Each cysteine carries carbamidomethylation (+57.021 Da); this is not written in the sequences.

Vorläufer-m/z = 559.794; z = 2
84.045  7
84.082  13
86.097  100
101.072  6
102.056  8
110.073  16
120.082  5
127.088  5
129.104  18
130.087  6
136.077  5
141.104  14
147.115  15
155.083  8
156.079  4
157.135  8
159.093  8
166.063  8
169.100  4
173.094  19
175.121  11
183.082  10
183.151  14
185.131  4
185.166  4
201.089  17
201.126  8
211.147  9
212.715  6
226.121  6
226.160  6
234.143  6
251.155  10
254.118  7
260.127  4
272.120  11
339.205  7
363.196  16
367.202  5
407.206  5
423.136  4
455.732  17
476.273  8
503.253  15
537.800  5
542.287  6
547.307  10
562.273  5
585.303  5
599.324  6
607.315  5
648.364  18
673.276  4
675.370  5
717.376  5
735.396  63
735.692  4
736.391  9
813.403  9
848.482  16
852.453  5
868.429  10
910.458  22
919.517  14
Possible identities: {"IHDFCLVSK": "leaning, 75%"}
Measured neutral mass: 1117.573 Da
Assigned peaks: 84.082 immonium K-NH3, 86.097 immonium L/I, 110.073 immonium H, 120.082 immonium F, 129.104 y1-H2O, 130.087 y1-NH3, 147.115 y1, 234.143 y2, 251.155 b2, 423.136 int. DFC, 503.253 y8^2, 673.276 b5, 735.396 y6-H2O, 736.391 y6-NH3, 868.429 y7

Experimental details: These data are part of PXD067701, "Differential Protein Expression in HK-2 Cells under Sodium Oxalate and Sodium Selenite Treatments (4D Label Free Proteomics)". This sample is of Homo sapiens origin. Sample conditions: strain: HK-2; material: cells. Enzyme used for proteolysis: trypsin. Peptides were fragmented with HCD and the spectra were recorded on Q Exactive.